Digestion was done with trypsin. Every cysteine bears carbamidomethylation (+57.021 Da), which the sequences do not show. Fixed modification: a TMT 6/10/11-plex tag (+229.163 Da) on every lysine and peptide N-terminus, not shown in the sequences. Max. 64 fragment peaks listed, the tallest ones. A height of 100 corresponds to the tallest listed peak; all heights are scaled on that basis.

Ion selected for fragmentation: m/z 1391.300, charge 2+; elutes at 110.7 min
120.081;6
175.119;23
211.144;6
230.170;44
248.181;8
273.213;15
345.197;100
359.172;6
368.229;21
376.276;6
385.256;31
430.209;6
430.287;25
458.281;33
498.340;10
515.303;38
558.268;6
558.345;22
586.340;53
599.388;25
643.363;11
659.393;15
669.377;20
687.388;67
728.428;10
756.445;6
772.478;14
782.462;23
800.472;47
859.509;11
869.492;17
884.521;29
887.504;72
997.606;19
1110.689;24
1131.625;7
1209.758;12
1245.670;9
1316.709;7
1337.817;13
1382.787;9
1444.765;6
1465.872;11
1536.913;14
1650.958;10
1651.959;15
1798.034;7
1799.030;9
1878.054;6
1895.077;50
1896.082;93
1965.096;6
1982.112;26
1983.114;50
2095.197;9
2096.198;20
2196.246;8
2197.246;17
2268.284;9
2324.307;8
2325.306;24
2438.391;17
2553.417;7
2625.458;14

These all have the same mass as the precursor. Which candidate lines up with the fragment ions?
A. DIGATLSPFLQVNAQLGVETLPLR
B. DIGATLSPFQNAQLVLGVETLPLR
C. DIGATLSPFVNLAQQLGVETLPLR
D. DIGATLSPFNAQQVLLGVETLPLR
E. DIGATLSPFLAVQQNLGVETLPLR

Pick D, DIGATLSPFNAQQVLLGVETLPLR. Matched fragment ions of the b and y series: 22 for A, 25 for B, 22 for C, 30 for D and 22 for E.

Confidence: high, 99%
Fragment matches:
120.081 → imm F
175.119 → y1
211.144 → int(LP)
230.170 → intact tag
345.197 → b1
359.172 → int(PFN)
368.229 → y3-NH3
385.256 → y3
430.209 → int(PFNA)
430.287 → a2
458.281 → b2
498.340 → y4
515.303 → b3
558.268 → int(PFNAQ)
558.345 → a4
586.340 → b4
599.388 → y5
659.393 → a5
669.377 → b5-H2O
687.388 → b5
728.428 → y6
772.478 → a6
782.462 → b6-H2O
800.472 → b6
859.509 → a7
869.492 → b7-H2O
884.521 → y8
887.504 → b7
997.606 → y9
1110.689 → y10
1131.625 → b9
1209.758 → y11
1245.670 → b10
1316.709 → b11
1337.817 → y12
1382.787 → parent-NH3^2
1444.765 → b12
1465.872 → y13
1536.913 → y14
1650.958 → y15
1651.959 → y15 13C
1798.034 → y16
1799.030 → y16 13C
1878.054 → y17-NH3
1895.077 → y17
1896.082 → y17 13C
1965.096 → y18-NH3
1982.112 → y18
1983.114 → y18 13C
2095.197 → y19
2096.198 → y19 13C
2196.246 → y20
2197.246 → y20 13C
2324.307 → y22